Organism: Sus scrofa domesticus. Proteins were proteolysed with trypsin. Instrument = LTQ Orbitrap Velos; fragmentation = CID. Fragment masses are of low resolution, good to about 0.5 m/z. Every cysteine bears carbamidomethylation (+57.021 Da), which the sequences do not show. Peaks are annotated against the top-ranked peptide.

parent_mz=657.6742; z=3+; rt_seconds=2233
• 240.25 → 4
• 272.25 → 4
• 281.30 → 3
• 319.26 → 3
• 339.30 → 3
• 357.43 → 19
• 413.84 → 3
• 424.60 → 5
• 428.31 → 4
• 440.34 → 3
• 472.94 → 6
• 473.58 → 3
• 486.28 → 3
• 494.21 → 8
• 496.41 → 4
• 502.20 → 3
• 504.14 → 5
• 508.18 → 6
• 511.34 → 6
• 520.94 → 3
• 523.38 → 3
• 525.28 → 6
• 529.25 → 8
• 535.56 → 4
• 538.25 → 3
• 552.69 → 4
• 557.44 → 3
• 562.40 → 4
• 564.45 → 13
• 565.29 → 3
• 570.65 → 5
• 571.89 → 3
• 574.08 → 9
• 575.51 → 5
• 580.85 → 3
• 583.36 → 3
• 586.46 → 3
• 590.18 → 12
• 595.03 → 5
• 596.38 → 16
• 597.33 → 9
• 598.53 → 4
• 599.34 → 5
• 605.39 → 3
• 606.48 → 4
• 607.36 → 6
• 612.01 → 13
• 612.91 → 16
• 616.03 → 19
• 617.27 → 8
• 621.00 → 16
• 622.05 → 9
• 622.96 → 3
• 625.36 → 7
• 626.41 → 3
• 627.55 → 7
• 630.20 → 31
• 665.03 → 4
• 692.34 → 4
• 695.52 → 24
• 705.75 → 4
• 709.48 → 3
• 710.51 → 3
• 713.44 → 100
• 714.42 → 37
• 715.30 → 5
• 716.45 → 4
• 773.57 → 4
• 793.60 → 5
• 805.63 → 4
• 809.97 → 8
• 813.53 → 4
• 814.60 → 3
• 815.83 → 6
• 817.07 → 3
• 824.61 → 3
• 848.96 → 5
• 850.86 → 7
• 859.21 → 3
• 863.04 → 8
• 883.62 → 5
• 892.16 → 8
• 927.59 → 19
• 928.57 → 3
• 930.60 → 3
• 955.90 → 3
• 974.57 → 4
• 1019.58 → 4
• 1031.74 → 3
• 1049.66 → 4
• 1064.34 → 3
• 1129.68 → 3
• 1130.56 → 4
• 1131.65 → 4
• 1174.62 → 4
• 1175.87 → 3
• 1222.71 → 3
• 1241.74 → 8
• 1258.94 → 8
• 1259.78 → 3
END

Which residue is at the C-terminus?
Valine (V)

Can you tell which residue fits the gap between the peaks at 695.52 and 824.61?
With a residue mass of 129.04, glutamate (E) matches the gap of 129.09.

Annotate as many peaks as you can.
y7²⁺ at 357.43 | b11-H2O²⁺ at 564.45 | b6 at 596.38 | b18-H2O³⁺ at 612.91 | b12-H2O²⁺ at 621.00 | b12²⁺ at 630.20 | b7 at 695.52 | y7 at 713.44 | y7 13C at 714.42 | b8 at 824.61 | b18²⁺ at 927.59

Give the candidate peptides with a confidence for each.
AEKGPIVEM[+15.9949]SSIPPSKDAV
Certainty: secure, 99%
Runners-up: nothing close

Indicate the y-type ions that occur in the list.
y7.